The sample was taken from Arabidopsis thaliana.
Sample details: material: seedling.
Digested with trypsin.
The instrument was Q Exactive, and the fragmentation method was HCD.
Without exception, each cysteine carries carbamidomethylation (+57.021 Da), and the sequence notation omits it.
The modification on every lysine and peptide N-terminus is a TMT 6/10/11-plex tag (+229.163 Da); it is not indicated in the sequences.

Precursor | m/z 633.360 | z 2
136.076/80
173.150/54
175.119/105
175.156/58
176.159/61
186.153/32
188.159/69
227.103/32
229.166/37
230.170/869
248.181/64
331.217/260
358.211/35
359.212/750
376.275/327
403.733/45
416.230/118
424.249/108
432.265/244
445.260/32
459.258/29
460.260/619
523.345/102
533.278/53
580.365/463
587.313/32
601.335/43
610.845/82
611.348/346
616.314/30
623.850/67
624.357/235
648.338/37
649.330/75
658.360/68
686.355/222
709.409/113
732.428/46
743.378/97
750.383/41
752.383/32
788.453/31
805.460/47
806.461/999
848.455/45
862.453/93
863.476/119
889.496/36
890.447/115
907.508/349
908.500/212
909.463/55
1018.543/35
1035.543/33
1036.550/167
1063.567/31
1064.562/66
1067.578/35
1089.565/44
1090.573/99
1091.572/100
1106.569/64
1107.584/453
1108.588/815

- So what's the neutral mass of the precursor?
  The calculation (m/z − 1.00728) × 2 returns 1264.705 Da.

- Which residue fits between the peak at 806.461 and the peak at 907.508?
  The interval measures 101.047 and matches threonine (T), residue mass 101.048.

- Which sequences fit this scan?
  ETPEGFK (prob. 0.99)

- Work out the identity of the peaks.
  227.103 internal PE, 230.170 cleaved tag, 331.217 a1, 359.212 b1, 376.275 y1, 403.733 y5²⁺, 432.265 a2, 460.260 b2, 523.345 y2, 580.365 y3, 624.357 precursor-H2O²⁺, 658.360 a4, 686.355 b4, 709.409 y4, 743.378 b5, 788.453 y5-H2O, 806.461 y5, 862.453 a6, 889.496 y6-H2O, 890.447 b6, 907.508 y6

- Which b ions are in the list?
  b1, b2, b4, b5 and b6.

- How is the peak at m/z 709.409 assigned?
  The peak at m/z 709.409 is y4: the last 4 residues (EGFK), charge 1+.

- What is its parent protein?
  UDP-glucose 6-dehydrogenase 2 (UGD2, Q9LIA8), residues 180 to 186 (not unique: other genes encoding it, 2).